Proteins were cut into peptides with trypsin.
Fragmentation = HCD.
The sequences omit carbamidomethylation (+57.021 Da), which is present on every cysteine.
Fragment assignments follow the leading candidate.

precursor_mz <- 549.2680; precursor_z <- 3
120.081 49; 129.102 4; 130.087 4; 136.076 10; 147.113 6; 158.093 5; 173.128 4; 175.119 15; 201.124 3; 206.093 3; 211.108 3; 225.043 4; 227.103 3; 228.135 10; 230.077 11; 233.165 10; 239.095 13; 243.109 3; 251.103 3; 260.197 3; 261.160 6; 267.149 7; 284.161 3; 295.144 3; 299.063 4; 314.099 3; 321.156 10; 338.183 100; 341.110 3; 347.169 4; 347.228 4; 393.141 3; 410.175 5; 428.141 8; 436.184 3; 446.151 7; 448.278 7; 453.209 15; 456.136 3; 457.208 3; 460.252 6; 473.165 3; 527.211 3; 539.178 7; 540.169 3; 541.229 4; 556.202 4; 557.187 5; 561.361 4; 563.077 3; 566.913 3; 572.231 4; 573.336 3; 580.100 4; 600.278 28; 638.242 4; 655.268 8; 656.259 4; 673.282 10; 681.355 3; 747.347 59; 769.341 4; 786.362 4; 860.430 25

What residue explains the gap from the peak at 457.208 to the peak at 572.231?
The distance between the peaks is 115.023, which fits the residue mass of aspartate (D), 115.027.

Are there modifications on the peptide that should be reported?
No.

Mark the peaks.
mz,ion
338.183,y2+
747.347,y5+
120.081,imm F
600.278,y4+
860.430,y6+
453.209,y3+
175.119,y1+
230.077,internal-ND
136.076,imm Y
233.165,internal-IF-CO
321.156,y2-NH3+
228.135,b2+
673.282,b6+
655.268,b6-H2O+
446.151,internal-NDDT
267.149,internal-FF-CO
261.160,internal-IF
410.175,internal-FFD
158.093,y1-NH3+
656.259,b6-NH3+
786.362,b7+
572.231,b5+
769.341,b7-NH3+
211.108,b2-NH3+
473.165,internal-QNDD
295.144,internal-FF
436.184,y3-NH3+
243.109,internal-QN
457.208,b4+

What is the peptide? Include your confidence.
VQNDDTIIFFDYR
Probability: 0.99

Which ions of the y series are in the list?
y1, y2, y3, y4, y5 and y6.

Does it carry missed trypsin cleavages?
No.

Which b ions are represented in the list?
b2, b4, b5, b6 and b7.

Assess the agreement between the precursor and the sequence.
With a calculated m/z of 549.2667, the error comes to +2.3 ppm.